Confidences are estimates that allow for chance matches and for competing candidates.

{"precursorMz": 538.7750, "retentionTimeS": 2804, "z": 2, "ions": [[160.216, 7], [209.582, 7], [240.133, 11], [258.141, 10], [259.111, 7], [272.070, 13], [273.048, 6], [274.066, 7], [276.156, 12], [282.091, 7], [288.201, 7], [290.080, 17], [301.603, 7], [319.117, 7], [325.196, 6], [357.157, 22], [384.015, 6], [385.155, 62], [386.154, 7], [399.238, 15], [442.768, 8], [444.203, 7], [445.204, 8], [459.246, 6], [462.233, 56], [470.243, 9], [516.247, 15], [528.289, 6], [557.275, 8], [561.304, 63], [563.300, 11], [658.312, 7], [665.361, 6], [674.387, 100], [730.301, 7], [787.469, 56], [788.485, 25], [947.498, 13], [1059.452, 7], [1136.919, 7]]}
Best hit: EC(+57.02)IIVWEK - 99%
Formula: C49H77N11O14S
Theoretical neutral mass: 1075.5372 Da
Precursor mass error: -1.6 ppm
Backbone bonds with an ion: 6 of 7
Protein: E3 SUMO-protein ligase RanBP2 (RANBP2, P49792)
Protein positions: 2709-2716
Measured neutral mass: 1075.535 Da
Order not shown by the fragments: E7-K8
Marked peaks: 258.141 is y2-18 | 272.070 is b2-18 | 276.156 is y2 | 290.080 is b2 | 385.155 is b3-18 | 399.238 is IVW internal | 445.204 is y3-17 | 462.233 is y3 | 516.247 is b4 | 561.304 is y4 | 674.387 is y5 | 787.469 is y6 | 947.498 is y7

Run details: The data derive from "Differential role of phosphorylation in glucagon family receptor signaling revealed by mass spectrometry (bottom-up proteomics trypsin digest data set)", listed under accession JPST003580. Species sampled: Homo sapiens. The enzyme used for digestion was trypsin.